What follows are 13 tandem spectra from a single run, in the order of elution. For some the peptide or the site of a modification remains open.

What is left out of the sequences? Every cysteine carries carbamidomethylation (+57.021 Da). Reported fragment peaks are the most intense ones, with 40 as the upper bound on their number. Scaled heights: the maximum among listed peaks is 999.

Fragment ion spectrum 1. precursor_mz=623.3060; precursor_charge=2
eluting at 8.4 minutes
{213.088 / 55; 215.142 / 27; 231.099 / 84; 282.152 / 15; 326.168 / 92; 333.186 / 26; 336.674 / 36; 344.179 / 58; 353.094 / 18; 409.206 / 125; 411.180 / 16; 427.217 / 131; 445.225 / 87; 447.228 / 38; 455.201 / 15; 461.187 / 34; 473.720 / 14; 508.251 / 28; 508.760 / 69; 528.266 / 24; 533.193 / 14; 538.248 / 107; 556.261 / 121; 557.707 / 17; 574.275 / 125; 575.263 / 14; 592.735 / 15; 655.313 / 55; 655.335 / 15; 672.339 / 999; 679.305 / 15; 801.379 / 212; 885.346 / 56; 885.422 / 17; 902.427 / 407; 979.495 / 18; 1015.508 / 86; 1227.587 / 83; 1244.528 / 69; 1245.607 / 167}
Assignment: ETITEPQNTGR
Confidence: 99%
Mods: none
Elemental formula: C50H84N16O21
Cleavages seen: 6 of 10
Peak annotations: 333.186 y3, 447.228 y4, 672.339 y6, 336.674 y6++, 801.379 y7, 902.427 y8, 1015.508 y9, 344.179 b3, 445.225 b4, 655.313 y6-NH3, 213.088 b2-H2O, 326.168 b3-H2O, 427.217 b4-H2O, 556.261 b5-H2O, 1245.607 parent

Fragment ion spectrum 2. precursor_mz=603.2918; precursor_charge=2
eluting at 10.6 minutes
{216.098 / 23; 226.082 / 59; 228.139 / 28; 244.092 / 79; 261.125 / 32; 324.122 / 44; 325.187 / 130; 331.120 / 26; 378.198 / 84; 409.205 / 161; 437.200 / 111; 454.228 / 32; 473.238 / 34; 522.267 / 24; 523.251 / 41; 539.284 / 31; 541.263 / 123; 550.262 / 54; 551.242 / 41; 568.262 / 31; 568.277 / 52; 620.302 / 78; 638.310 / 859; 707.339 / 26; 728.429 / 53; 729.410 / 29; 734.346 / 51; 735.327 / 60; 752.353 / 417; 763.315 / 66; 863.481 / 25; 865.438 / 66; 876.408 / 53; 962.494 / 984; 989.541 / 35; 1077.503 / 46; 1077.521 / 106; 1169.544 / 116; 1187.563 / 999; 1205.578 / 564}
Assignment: QDPINPYGSSK
Confidence: 99%
Mods: none
Elemental formula: C52H80N14O19
Cleavages seen: 7 of 10
Peak annotations: 378.198 y4, 541.263 y5, 638.310 y6, 752.353 y7, 865.438 y8, 962.494 y9, 1077.521 y10, 244.092 b2, 454.228 b4, 568.277 b5, 523.251 y5-H2O, 620.302 y6-H2O, 734.346 y7-H2O, 735.327 y7-NH3, 473.238 y9-NH3++, 226.082 b2-H2O, 324.122 b3-NH3, 437.200 b4-NH3, 550.262 b5-H2O, 551.242 b5-NH3, 216.098 a2, 1205.578 parent, 325.187 int(PIN)

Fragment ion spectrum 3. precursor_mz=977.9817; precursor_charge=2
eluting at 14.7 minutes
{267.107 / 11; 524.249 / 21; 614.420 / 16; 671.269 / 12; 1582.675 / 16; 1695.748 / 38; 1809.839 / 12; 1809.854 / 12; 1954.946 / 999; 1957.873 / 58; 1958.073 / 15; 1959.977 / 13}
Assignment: HEGSIHEYESGDIQLLK
Confidence: 90%
Mods: none
Elemental formula: C85H131N23O30
Cleavages seen: 5 of 16
Peak annotations: 614.420 y5, 267.107 b2, 524.249 b5, 671.269 b12++, 1582.675 b14, 1695.748 b15, 1954.946 parent

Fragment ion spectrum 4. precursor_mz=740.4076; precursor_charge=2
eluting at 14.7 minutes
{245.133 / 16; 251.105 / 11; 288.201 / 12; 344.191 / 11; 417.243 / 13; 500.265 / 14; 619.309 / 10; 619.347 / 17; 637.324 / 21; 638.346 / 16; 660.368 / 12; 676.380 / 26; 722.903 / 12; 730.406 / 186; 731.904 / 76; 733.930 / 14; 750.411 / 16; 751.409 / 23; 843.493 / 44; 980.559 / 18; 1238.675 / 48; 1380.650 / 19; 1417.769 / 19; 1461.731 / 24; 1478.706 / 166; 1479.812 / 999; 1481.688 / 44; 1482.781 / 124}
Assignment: ELKEHLAELELR
Confidence: 99%
Mods: none
Elemental formula: C65H110N18O21
Cleavages seen: 6 of 11
Peak annotations: 288.201 y2, 417.243 y3, 730.406 y6, 843.493 y7, 980.559 y8, 619.347 y10++, 500.265 b4, 637.324 b5, 750.411 b6, 619.309 b5-H2O, 731.904 parent-NH3++, 1479.812 parent

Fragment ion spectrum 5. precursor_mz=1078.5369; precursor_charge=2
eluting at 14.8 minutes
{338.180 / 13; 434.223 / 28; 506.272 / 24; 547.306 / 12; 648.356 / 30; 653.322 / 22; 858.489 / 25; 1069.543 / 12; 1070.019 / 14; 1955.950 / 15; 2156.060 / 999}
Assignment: SIHSVECNVGTNPITIETGK
Confidence: 90%
Mods: only the fixed ones
Elemental formula: C90H150N26O33S
Cleavages seen: 7 of 19
Peak annotations: 434.223 y4, 547.306 y5, 648.356 y6, 858.489 y8, 1955.950 y18, 338.180 b3, 653.322 b6, 506.272 b5-H2O, 1070.019 parent-NH3++, 2156.060 parent

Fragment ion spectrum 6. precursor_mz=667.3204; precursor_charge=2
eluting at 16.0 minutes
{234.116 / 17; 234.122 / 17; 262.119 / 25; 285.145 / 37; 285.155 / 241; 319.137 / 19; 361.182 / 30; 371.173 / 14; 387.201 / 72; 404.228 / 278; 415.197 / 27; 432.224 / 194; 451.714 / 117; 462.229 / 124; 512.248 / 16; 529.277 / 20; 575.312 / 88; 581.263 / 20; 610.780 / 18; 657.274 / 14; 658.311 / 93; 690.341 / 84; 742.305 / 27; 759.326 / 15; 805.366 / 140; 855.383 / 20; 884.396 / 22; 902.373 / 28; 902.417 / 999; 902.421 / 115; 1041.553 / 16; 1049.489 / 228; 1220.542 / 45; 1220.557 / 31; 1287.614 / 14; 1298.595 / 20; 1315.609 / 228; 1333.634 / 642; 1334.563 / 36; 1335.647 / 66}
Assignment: LGNFPDDITADR
Confidence: 99%
Mods: none
Elemental formula: C57H88N16O21
Cleavages seen: 8 of 11
Peak annotations: 361.182 y3, 462.229 y4, 575.312 y5, 690.341 y6, 805.366 y7, 902.421 y8, 451.714 y8++, 1049.489 y9, 1220.557 y11, 610.780 y11++, 285.155 b3, 432.224 b4, 529.277 b5, 759.326 b7, 415.197 b4-NH3, 512.248 b5-NH3, 742.305 b7-NH3, 855.383 b8-NH3, 404.228 a4, 658.311 parent-H2O++, 1333.634 parent, 319.137 int(GNF)

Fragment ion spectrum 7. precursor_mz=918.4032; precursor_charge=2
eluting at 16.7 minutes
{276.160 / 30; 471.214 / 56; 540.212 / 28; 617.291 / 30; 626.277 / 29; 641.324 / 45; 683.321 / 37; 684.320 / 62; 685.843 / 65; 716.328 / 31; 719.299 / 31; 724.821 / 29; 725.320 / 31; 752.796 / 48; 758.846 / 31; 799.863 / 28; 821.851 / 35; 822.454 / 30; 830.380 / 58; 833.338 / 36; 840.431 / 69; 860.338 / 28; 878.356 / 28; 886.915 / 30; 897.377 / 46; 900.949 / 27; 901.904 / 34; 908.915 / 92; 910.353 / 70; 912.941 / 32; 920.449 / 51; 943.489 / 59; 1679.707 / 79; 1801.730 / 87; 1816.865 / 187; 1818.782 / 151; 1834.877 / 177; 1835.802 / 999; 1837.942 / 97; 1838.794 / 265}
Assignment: GVSGSTQNQM(+15.99)FTFEMR
Confidence: 90%
Mods: oxidation on M10
Elemental formula: C76H118N22O27S2
Cleavages seen: 4 of 15
Peak annotations: 683.321 y5, 724.821 y11++, 1679.707 y14, 617.291 b7, 1835.802 parent, 725.320 y11++ iso1

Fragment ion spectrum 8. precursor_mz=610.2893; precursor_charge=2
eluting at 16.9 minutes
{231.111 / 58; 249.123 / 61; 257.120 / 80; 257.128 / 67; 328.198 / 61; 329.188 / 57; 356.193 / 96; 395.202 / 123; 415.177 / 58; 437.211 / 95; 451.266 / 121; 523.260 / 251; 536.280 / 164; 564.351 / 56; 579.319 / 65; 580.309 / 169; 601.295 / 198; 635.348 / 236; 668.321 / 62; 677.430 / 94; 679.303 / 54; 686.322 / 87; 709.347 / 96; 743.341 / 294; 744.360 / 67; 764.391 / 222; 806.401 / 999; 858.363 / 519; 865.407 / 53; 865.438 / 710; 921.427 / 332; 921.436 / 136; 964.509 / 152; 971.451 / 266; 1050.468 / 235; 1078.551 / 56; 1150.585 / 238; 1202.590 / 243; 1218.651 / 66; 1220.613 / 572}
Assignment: FTLDGYGAYGR
Confidence: 99%
Mods: none
Elemental formula: C56H78N14O17
Cleavages seen: 6 of 10
Peak annotations: 395.202 y3, 523.260 y5, 686.322 y6, 743.341 y7, 858.363 y8, 971.451 y9, 249.123 b2, 231.111 b2-H2O, 679.303 b6-H2O
Looks chimeric with: AANVTEVVFDR, 2+, precursor 610.82. Ions: 356.193 b4, 437.211 y3, 536.280 y4, 635.348 y5, 764.391 y6, 865.438 y7, 964.509 y8, 1078.551 y9

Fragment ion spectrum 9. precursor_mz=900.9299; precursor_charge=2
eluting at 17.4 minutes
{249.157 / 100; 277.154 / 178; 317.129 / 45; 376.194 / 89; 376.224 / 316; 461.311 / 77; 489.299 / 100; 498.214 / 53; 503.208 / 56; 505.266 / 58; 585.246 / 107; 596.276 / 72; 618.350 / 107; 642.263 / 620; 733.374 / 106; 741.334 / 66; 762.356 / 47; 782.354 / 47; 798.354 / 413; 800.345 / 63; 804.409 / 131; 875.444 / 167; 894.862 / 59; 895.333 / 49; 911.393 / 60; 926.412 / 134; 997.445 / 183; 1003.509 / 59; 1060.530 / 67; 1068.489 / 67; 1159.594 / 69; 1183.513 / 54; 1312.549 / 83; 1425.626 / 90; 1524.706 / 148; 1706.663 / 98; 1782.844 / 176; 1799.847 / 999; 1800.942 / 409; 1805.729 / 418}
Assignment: LYVIEDAAQGVGSCYR
Confidence: 99%
Mods: only the fixed ones
Elemental formula: C78H121N21O26S
Cleavages seen: 12 of 15
Peak annotations: 498.214 y3, 585.246 y4, 642.263 y5, 741.334 y6, 798.354 y7, 926.412 y8, 997.445 y9, 1068.489 y10, 1183.513 y11, 1312.549 y12, 1425.626 y13, 1524.706 y14, 277.154 b2, 376.224 b3, 489.299 b4, 618.350 b5, 733.374 b6, 804.409 b7, 875.444 b8, 1003.509 b9, 1060.530 b10, 1159.594 b11, 249.157 a2, 461.311 a4, 505.266 int(YVIE)

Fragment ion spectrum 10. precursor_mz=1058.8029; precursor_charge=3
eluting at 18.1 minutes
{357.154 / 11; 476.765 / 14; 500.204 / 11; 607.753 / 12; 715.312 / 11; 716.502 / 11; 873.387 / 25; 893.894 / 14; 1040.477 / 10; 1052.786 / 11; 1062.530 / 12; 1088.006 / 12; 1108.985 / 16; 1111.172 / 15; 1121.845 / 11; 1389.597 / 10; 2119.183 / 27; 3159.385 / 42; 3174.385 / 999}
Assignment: AEQGNGGVNGRPEYPCVGTACMNYFNVGR
Confidence: 60%
Peak annotations: 1389.597 y12, 873.387 y15++, 500.204 b5, 1040.477 b11, 715.312 b14++, 607.753 y10-NH3++, 1052.786 parent-H2O+++

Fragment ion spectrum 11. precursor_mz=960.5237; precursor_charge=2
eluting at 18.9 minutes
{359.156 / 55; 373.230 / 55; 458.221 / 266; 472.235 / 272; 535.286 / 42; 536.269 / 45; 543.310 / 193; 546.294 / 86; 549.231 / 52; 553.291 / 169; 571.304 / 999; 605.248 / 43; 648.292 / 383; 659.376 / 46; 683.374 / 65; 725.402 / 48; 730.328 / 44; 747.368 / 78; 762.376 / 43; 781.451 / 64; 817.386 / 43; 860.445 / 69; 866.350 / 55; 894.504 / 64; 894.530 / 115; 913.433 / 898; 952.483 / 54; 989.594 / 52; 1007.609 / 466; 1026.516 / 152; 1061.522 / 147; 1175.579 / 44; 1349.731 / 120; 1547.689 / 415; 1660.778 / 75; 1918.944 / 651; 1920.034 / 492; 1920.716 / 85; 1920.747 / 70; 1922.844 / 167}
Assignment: ITEQVPLIIPPNEQNSK
Confidence: 90%
Mods: none
Elemental formula: C85H142N22O28
Cleavages seen: 5 of 16
Peak annotations: 913.433 y8, 1026.516 y9, 1349.731 y12, 472.235 b4, 571.304 b5, 781.451 b7, 894.530 b8, 1007.609 b9, 553.291 b5-H2O, 989.594 b9-H2O, 543.310 a5, 1920.034 parent, 359.156 int(TEQ), 458.221 int(TEQV)
Looks chimeric with: AQAYDVVLNGTELGGGSIR, 2+, precursor 960.50. Ions: 546.294 y6, 549.231 b5, 648.292 b6, 659.376 y7, 747.368 b7, 860.445 b8

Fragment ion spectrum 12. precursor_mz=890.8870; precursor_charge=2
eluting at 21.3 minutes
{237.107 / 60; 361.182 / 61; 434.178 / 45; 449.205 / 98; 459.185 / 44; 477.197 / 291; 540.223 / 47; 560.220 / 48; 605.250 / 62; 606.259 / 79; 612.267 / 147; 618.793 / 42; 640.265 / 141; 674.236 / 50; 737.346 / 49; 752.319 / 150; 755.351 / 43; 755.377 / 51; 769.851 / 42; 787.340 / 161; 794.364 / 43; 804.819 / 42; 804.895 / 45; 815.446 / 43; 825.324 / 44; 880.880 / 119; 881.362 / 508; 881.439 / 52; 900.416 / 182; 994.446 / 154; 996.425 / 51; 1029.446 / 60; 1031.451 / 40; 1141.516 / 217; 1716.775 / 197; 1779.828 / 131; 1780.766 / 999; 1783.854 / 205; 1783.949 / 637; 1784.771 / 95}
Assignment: M(+15.99)TDIYFIEFDEEGR
Confidence: 99%
Mods: oxidation on M1
Elemental formula: C79H113N17O28S
Cleavages seen: 7 of 13
Peak annotations: 361.182 y3, 605.250 y5, 752.319 y6, 881.362 y7, 994.446 y8, 1141.516 y9, 477.197 b4, 640.265 b5, 787.340 b6, 900.416 b7, 459.185 b4-H2O, 449.205 a4, 612.267 a5, 1780.766 parent

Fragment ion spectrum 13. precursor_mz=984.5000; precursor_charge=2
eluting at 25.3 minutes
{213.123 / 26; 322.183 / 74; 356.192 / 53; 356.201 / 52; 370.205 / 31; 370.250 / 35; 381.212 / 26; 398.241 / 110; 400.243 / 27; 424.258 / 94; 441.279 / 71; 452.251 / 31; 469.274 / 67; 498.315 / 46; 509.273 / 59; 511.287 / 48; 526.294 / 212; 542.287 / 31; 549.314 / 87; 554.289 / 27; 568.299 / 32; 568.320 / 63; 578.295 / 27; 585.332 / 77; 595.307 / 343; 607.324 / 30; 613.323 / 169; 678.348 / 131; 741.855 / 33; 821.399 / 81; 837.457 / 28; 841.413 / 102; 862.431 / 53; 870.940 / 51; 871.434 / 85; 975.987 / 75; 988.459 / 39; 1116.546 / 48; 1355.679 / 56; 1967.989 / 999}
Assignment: LNVAAGSPAAQFYENLFR
Confidence: 99%
Mods: none
Elemental formula: C90H134N24O26
Cleavages seen: 11 of 17
Peak annotations: 322.183 y2, 549.314 y4, 678.348 y5, 841.413 y6, 1116.546 y8, 1355.679 y11, 821.399 y15++, 870.940 y16++, 398.241 b4, 469.274 b5, 526.294 b6, 613.323 b7, 741.855 y13-NH3++, 862.431 y16-NH3++, 381.212 b4-NH3, 452.251 b5-NH3, 509.273 b6-NH3, 595.307 b7-H2O, 441.279 a5, 585.332 a7, 975.987 parent-NH3++, 1967.989 parent, 356.192 int(NVAA), 871.434 y16++ iso1

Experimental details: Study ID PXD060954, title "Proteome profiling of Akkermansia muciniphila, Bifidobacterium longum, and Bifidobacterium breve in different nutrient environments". In terms of species, the sample is from Akkermansia muciniphila ATCC BAA-835. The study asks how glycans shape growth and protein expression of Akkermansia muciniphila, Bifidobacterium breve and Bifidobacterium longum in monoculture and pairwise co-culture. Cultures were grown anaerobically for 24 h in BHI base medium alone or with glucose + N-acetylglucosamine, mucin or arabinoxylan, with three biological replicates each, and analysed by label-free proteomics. Experimental condition: strain: ATCC BAA-835; treatment: monoculture; medium: BHI base medium; material: cell pellet; time: 24 h. Digestion was done with trypsin. The spectra were recorded on timsTOF Pro.